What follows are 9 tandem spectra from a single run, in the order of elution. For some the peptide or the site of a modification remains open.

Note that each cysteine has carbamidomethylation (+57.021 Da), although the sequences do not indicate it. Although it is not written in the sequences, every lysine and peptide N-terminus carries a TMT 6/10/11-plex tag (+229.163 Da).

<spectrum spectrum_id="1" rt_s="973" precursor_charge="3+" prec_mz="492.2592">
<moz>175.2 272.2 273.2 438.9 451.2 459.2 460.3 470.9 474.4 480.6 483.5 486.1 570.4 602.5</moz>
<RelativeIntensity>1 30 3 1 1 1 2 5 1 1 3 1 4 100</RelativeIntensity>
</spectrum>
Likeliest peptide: INVM[Oxidation]NDRDPR [probable]
Modified residues: oxidation on M4; Elemental formula: C57[13C]4H104N19[15N]O20S; Monoisotopic mass: 1473.7561 Da; Explained intensity: 85%; Taxon: Homo sapiens
Labelled peaks: 272.2: y2 | 602.5: b8(2+)

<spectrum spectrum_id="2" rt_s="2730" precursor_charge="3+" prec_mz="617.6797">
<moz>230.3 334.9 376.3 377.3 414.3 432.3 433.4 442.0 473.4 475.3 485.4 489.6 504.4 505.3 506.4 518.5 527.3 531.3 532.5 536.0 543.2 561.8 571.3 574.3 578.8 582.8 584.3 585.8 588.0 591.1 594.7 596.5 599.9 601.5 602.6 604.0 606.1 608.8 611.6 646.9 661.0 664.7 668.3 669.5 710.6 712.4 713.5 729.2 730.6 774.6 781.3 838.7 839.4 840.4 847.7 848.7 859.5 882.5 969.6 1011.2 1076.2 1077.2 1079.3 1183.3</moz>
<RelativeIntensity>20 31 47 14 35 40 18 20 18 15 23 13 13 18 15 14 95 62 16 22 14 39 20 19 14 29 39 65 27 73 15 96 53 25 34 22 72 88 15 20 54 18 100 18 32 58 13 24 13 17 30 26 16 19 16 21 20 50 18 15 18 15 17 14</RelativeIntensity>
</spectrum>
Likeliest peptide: AILGQQETLHVQER [secure]
Modified residues: only the fixed ones; Elemental formula: C77[13C]4H136N23[15N]O25; Monoisotopic mass: 1850.0213 Da; Explained intensity: 39%; Taxon: Homo sapiens
Labelled peaks: 334.9: y5(2+) | 414.3: b2 | 432.3: y3 | 442.0: y7(2+) | 485.4: b7(2+) | 527.3: b3 | 531.3: y4 | 536.0: b8(2+) | 584.3: b4 | 661.0: b10(2+) | 668.3: y5 | 710.6: b11(2+) | 712.4: b5 | 713.5: b5+i | 774.6: b12(2+) | 781.3: y6 | 839.4: b13(2+) | 840.4: b6 | 882.5: y7 | 969.6: b7

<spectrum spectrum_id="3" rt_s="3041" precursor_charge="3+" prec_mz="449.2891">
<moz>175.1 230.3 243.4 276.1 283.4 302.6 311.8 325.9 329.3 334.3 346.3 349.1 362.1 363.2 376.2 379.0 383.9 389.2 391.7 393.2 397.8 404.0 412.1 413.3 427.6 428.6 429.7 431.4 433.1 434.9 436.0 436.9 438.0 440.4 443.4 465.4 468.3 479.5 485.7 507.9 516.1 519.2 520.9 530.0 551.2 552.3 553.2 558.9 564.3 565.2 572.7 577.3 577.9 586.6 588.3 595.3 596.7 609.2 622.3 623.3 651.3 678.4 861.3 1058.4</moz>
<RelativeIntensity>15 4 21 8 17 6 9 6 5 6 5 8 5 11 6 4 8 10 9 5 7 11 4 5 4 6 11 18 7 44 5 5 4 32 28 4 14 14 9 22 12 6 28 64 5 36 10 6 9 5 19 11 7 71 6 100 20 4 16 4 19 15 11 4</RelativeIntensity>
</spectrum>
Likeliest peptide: VRPLVYTLR [secure]
Modified residues: only the fixed ones; Elemental formula: C60[13C]4H109N16[15N]O14; Monoisotopic mass: 1344.8444 Da; Explained intensity: 43%; Taxon: Homo sapiens
Labelled peaks: 175.1: y1 | 243.4: b2(2+) | 329.3: b1 | 389.2: y3 | 397.8: b5(2+) | 431.4: y7(2+) | 443.4: parent-H2O(3+) | 468.3: b2-NH3 | 479.5: b6(2+) | 520.9: b7-H2O(2+) | 530.0: b7(2+) | 552.3: y4 | 553.2: y4+i | 564.3: b3-H2O | 577.3: b8-H2O(2+) | 586.6: b8(2+) | 651.3: y5 | 861.3: y7

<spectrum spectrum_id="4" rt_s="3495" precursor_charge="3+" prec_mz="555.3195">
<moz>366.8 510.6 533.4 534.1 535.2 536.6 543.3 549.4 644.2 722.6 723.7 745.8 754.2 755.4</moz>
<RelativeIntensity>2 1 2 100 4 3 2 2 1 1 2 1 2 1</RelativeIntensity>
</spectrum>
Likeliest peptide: AEM[Oxidation]LLEEAKR [uncertain]
Labelled peaks: 366.8: y4(2+)

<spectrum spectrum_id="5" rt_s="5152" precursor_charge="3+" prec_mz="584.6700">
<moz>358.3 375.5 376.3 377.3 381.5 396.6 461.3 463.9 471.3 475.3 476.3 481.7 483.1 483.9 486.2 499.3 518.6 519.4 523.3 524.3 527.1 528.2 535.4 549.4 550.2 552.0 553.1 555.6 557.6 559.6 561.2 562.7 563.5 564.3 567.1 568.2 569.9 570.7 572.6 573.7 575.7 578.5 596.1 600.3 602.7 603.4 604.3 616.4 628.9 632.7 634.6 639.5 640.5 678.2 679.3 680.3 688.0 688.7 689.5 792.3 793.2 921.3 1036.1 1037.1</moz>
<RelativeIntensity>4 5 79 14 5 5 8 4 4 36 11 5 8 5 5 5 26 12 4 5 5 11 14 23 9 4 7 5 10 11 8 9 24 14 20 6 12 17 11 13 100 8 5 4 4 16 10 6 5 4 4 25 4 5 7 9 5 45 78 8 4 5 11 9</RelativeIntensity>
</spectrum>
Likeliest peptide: YSAQIEDLQVK [secure]
Modified residues: only the fixed ones; Elemental formula: C73[13C]8H132N16[15N]2O24; Monoisotopic mass: 1750.9871 Da; Explained intensity: 44%; Taxon: Homo sapiens
Labelled peaks: 376.3: y1 | 377.3: y1+i | 461.3: b6(2+) | 475.3: y2 | 476.3: y2+i | 518.6: b7(2+) | 523.3: a3 | 575.7: b8(2+) | 603.4: y3 | 639.5: b9(2+) | 679.3: b4 | 688.7: b10(2+) | 792.3: b5 | 793.2: b5+i

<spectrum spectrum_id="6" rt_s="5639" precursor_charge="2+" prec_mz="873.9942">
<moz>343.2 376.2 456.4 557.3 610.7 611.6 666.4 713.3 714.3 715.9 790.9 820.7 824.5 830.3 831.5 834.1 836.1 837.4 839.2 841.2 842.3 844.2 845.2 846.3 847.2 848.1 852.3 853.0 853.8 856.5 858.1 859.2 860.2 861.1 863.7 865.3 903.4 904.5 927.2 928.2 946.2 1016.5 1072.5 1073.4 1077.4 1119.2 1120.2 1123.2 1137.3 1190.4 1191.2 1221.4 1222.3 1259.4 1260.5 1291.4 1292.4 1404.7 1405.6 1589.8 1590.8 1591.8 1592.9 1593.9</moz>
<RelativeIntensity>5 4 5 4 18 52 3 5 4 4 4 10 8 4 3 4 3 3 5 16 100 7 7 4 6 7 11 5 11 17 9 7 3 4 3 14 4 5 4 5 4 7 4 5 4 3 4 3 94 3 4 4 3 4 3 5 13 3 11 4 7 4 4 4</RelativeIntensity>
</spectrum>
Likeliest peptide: LITASETGEQLISR [probable]
Modified residues: only the fixed ones; Elemental formula: C72[13C]4H132N19[15N]O26; Monoisotopic mass: 1745.9726 Da; Explained intensity: 6%; Taxon: Homo sapiens
Labelled peaks: 343.2: b1 | 456.4: b2 | 557.3: b3 | 865.3: parent-H2O(2+) | 903.4: y8 | 1404.7: y13

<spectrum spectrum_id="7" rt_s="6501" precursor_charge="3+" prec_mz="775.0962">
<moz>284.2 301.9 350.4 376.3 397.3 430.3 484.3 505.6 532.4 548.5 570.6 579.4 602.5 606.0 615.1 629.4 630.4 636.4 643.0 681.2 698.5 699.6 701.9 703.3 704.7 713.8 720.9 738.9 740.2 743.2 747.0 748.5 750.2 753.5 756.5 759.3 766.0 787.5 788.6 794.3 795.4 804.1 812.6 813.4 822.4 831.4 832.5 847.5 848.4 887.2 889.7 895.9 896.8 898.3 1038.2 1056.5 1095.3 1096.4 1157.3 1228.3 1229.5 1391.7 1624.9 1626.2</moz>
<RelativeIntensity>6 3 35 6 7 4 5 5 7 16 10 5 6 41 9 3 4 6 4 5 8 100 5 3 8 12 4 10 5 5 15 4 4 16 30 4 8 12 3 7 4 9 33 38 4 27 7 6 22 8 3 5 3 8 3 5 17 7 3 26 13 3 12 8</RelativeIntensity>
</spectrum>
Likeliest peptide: SLCIQPQTAPDALPPEK [secure]
Modified residues: only the fixed ones; Elemental formula: C97[13C]8H173N23[15N]2O31S; Monoisotopic mass: 2322.2659 Da; Explained intensity: 62%; Taxon: Homo sapiens
Labelled peaks: 301.9: y3(2+) | 350.4: y4(2+) | 376.3: y1 | 430.3: b2 | 548.5: y8(2+) | 570.6: b8-H2O(2+) | 579.4: b8(2+) | 602.5: y3 | 606.0: b9-H2O(2+) | 615.1: b9(2+) | 698.5: y11(2+) | 699.6: y4 | 703.3: b4 | 720.9: b11(2+) | 747.0: y12(2+) | 756.5: b12(2+) | 804.1: b13-H2O(2+) | 812.6: y5 | 813.4: b13(2+) or b5-H2O | 831.4: b5 | 832.5: b5+i | 1056.5: b7 | 1095.3: y8 | 1096.4: y8+i | 1624.9: b13

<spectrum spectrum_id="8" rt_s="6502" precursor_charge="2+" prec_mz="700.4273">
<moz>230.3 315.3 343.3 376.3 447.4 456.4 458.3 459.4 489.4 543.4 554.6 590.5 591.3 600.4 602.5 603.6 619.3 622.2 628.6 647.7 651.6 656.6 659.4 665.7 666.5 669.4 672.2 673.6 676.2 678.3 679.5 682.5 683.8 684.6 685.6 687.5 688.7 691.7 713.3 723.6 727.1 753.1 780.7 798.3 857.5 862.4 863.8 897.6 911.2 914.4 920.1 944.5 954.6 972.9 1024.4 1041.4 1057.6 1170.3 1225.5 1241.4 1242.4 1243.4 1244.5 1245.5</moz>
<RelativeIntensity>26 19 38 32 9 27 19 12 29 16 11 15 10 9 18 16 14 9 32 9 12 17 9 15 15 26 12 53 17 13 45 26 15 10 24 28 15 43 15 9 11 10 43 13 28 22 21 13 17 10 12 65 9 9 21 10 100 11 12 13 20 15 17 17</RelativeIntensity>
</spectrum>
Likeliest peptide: IISGSPLGSLAR [secure]
Modified residues: only the fixed ones; Elemental formula: C59[13C]4H111N16[15N]O18; Monoisotopic mass: 1398.8398 Da; Explained intensity: 35%; Taxon: Homo sapiens
Labelled peaks: 315.3: a1 | 343.3: b1 | 456.4: b2 | 543.4: b3 | 600.4: b4 | 659.4: a5 | 669.4: b5-H2O | 687.5: b5 | 688.7: b5+i | 691.7: parent-H2O(2+) | 713.3: y7 | 857.5: y9 | 897.6: b7 | 944.5: y10 | 954.6: b8 | 1057.6: y11

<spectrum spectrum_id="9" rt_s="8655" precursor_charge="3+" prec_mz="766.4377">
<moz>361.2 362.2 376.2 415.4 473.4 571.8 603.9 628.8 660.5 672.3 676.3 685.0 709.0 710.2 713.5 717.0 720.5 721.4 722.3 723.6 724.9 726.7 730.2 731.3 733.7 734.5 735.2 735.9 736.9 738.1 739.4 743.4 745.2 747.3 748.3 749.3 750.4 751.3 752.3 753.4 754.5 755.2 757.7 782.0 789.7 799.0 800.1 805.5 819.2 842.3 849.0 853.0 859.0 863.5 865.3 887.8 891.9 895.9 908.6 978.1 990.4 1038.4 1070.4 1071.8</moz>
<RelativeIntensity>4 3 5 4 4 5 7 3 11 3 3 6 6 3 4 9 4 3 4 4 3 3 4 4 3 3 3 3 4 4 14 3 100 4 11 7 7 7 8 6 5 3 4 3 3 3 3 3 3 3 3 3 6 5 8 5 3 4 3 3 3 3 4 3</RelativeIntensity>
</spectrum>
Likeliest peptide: KLEM[Oxidation]TELLLQQFSSR [probable]
Modified residues: oxidation on M4; Elemental formula: C96[13C]8H175N23[15N]2O30S; Monoisotopic mass: 2296.2866 Da; Explained intensity: 7%; Taxon: Homo sapiens
Labelled peaks: 660.5: b7(2+) | 717.0: b8(2+) | 752.3: y6

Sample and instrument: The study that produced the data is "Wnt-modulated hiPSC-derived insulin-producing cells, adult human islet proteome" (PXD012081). The sample under study is from Homo sapiens. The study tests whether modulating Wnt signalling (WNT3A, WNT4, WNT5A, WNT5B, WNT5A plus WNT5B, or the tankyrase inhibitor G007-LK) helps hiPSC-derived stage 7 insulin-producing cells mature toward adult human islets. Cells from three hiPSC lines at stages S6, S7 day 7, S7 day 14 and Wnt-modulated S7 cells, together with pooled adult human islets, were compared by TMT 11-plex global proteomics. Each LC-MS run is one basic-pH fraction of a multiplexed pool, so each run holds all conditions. Sample details: run type: fraction series; material: hiPSC-derived pancreatic endocrine cells and adult pancreatic islets (mixed in TMT pool); extract: basic pH reversed-phase peptide fraction. Proteolytic enzyme: trypsin. Acquisition: CID on Orbitrap Fusion. Fragments were measured at unit resolution, so match them within 0.5 m/z.